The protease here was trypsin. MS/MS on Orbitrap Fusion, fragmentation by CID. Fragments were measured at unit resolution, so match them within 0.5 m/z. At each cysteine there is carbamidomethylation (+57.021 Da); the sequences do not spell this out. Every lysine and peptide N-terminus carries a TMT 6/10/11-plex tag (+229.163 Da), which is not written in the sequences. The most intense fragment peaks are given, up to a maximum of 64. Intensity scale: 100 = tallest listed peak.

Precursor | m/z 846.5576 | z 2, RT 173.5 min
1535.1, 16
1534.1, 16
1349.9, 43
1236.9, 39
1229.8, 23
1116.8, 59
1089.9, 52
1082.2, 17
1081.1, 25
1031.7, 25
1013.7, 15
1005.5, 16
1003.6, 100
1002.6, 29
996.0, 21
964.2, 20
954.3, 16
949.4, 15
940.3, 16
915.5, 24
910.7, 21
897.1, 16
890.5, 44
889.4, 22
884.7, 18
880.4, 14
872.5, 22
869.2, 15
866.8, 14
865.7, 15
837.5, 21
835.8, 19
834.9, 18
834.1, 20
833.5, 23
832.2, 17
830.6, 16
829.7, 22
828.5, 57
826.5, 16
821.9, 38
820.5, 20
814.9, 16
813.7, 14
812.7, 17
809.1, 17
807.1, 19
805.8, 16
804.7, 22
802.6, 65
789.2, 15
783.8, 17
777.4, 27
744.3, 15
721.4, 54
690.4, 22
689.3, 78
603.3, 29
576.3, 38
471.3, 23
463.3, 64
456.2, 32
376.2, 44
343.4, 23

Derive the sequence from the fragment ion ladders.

Given a precursor m/z of 846.5576 and a charge of 2+, the neutral mass equals 1691.101 Da.

y ladder, read from the C-terminal end, beginning with water plus a proton (19.018):
y1 376.2: +357.2 = K(+229.16)
y2 463.3: +87.1 = S
y3 576.3: +113.0 = L/I
y4 689.3: +113.0 = L/I
y5 802.6: +113.3 = L/I
y6 915.5: +112.9 = L/I
y7 1002.6: +87.1 = S
y8 1089.9: +87.3 = S
y9 1236.9: +147.0 = F
y10 1349.9: +113.0 = L/I
Beyond the last y ion, up to the whole peptide (MH+): 342.2 = L/I with the terminal +229.16

b ions in order from the N-terminus, measured from a proton (1.007):
b1 343.4: +342.4 = L/I with the terminal +229.16
b2 456.2: +112.8 = L/I
b3 603.3: +147.1 = F
b5 777.4: +174.1 = possibly S + S
b6 890.5: +113.1 = L/I
b7 1003.6: +113.1 = L/I
b8 1116.8: +113.2 = L/I
b9 1229.8: +113.0 = L/I
Subtract the last b ion from the whole peptide (MH+, less water): 444.3 = a gap that fits K(+229.16) + S (order open)

Peptide: ILFSSLILISK | calculated mass: 1691.100 Da. The masses do not tell L from I, so that choice is not read from the ladders.

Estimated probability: 99%
Peak identities: 376.2 is y1; 463.3 is y2; 576.3 is y3; 689.3 is y4; 802.6 is y5; 915.5 is y6; 1002.6 is y7; 1089.9 is y8; 1236.9 is y9; 1349.9 is y10; 343.4 is b1; 456.2 is b2; 603.3 is b3; 777.4 is b5; 890.5 is b6; 1003.6 is b7; 1116.8 is b8; 1229.8 is b9; 872.5 is b6-H2O; 837.5 is parent-H2O++